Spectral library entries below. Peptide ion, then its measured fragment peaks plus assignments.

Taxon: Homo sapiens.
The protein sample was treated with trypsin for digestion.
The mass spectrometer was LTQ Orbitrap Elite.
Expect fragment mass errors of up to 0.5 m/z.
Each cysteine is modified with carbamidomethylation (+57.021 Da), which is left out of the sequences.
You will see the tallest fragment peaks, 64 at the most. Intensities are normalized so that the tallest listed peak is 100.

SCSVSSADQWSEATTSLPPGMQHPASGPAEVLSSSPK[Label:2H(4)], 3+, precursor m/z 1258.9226
[629.9, 3], [648.3, 2], [848.3, 3], [892.3, 2], [893.4, 2]
[940.8, 2], [941.5, 8], [971.8, 3], [980.8, 11] = y20-H2O(2+) or y20-NH3(2+), [989.6, 100] = y20(2+)
[990.2, 91], [991.5, 3], [1046.4, 5], [1047.4, 3], [1075.7, 3] = y11
[1090.3, 11], [1140.2, 5] = y23(2+), [1141.0, 5], [1162.8, 4], [1190.7, 7] = y24(2+)
[1191.7, 5], [1194.5, 2], [1226.7, 11], [1229.6, 4], [1236.1, 2]
[1240.8, 2], [1241.7, 2], [1290.9, 2] = y26(2+), [1306.6, 2] = b12-H2O, [1325.7, 2]
[1330.7, 6] = y14, [1331.7, 6] = y14 M+1, [1334.6, 13] = y27(2+), [1335.5, 3], [1377.5, 2] = b13-H2O
[1418.9, 2], [1427.7, 6], [1428.6, 6], [1483.1, 3], [1491.4, 4] = y29(2+)
[1492.3, 4], [1548.9, 15] = y30(2+), [1549.9, 4], [1554.3, 2], [1563.9, 2]
[1584.4, 4] = y31(2+), [1585.5, 4], [1597.5, 3] = b15, [1619.2, 3], [1627.6, 4]
[1628.2, 8], [1662.7, 2], [1663.5, 2], [1671.8, 18] = y33(2+), [1672.6, 4]
[1761.8, 5], [1762.7, 5], [1763.7, 4], [1779.7, 8] = b17-H2O, [1780.7, 11] = b17-NH3
[1797.8, 14] = b17, [1798.7, 9] = b17 M+1, [1799.8, 5], [1979.0, 4]
Estimated confidence: 0.99

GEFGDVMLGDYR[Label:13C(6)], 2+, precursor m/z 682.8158
[264.3, 4], [320.1, 9], [334.1, 5] = b3, [344.2, 42] = y2, [345.2, 5]
[376.9, 5], [391.2, 5] = b4, [396.3, 3], [411.1, 3], [419.1, 4]
[459.2, 15] = y3, [488.2, 13] = b5-H2O, [506.2, 11] = b5, [516.2, 83] = y4, [517.2, 8] = y4 M+1
[524.3, 9], [525.6, 7], [569.3, 10], [577.4, 10], [587.3, 11] = b6-H2O
[589.9, 92] = y10(2+), [605.3, 44] = b6, [629.4, 63] = y5, [661.1, 29], [664.4, 29]
[665.4, 29], [668.2, 14], [671.2, 22], [672.9, 19], [673.9, 65] = precursor-H2O(2+)
[736.3, 32] = b7, [742.6, 10], [760.4, 100] = y6, [761.4, 19] = y6 M+1, [762.6, 12]
[770.6, 13], [796.8, 9], [809.6, 27], [831.4, 11] = b8-H2O, [835.4, 9]
[849.4, 57] = b8, [850.3, 14] = b8 M+1, [859.5, 34] = y7, [872.4, 8], [875.7, 18]
[906.5, 10] = b9, [930.6, 9], [964.6, 5], [971.6, 4], [974.5, 17] = y8
[1021.4, 17] = b10, [1022.4, 5] = b10 M+1, [1031.5, 31] = y9, [1032.6, 6] = y9 M+1, [1077.7, 3]
[1101.6, 4], [1102.8, 3], [1118.9, 2], [1148.6, 2], [1149.7, 7]
[1178.5, 11] = y10, [1184.6, 3] = b11, [1185.6, 3] = b11 M+1, [1215.6, 2]
Estimated confidence: 0.99

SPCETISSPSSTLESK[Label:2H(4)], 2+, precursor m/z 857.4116
[365.3, 3], [367.3, 3] = y3, [373.1, 4], [387.0, 5], [431.1, 4]
[449.2, 9], [470.0, 9], [474.3, 8] = b4, [475.2, 4], [477.1, 6]
[480.2, 6] = y4, [488.3, 5], [493.1, 4], [547.0, 3], [557.0, 7]
[575.0, 9], [579.0, 6], [581.1, 7], [609.5, 8], [615.3, 8]
[621.1, 10] = y12(2+), [667.1, 9], [670.3, 23] = b6-H2O, [671.3, 13] = b6-H2O M+1, [688.3, 25] = b6
[697.4, 8], [701.0, 8], [725.1, 9], [739.3, 10], [757.1, 16]
[775.3, 15] = b7, [793.4, 31], [811.1, 31], [826.3, 31], [834.5, 21] = y8-H2O
[835.6, 25], [839.4, 46], [840.4, 53], [849.0, 19], [921.8, 4]
[932.2, 5], [936.1, 6], [939.4, 40] = y9, [940.5, 18] = y9 M+1, [941.7, 8]
[1008.7, 4], [1012.8, 4], [1015.4, 4], [1026.4, 100] = y10, [1027.5, 43] = y10 M+1
[1028.5, 23], [1029.6, 5], [1074.7, 4], [1139.6, 25] = y11, [1140.7, 12] = y11 M+1
[1141.8, 4], [1240.6, 27] = y12, [1241.7, 14] = y12 M+1, [1242.7, 4], [1369.5, 9] = y13
[1370.7, 4] = y13 M+1, [1476.6, 6] = b14, [1478.7, 4], [1529.7, 3] = y14
Estimated confidence: 0.98

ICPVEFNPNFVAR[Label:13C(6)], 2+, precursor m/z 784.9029
[273.9, 2], [328.3, 2], [433.3, 1], [434.2, 1], [444.1, 2]
[460.3, 1], [462.2, 13], [463.2, 2], [492.2, 1], [505.3, 2]
[509.1, 1], [520.4, 1], [532.4, 1], [575.3, 2], [577.3, 1]
[584.6, 1], [605.3, 2], [648.3, 29] = y11(2+), [654.4, 3], [671.3, 9]
[672.0, 4], [709.4, 5] = y6, [728.5, 5], [752.1, 5], [761.1, 5]
[766.5, 12], [767.3, 12], [773.1, 8], [775.5, 9], [776.4, 5]
[817.7, 4], [823.5, 4] = y7, [850.4, 6], [851.4, 3], [860.5, 3] = b7
[880.6, 3], [881.4, 5], [882.5, 8], [883.4, 4], [939.9, 18]
[954.1, 3], [963.6, 3], [970.4, 6] = y8, [990.1, 2], [993.6, 3]
[1004.7, 2], [1013.5, 16], [1030.5, 3], [1055.7, 3], [1061.8, 4]
[1062.6, 4], [1069.3, 4], [1071.0, 100], [1099.5, 4] = y9, [1106.7, 14]
[1107.7, 5], [1127.8, 3], [1135.6, 2], [1136.5, 1], [1204.8, 3]
[1205.8, 2], [1295.7, 11] = y11
Estimated confidence: 0.99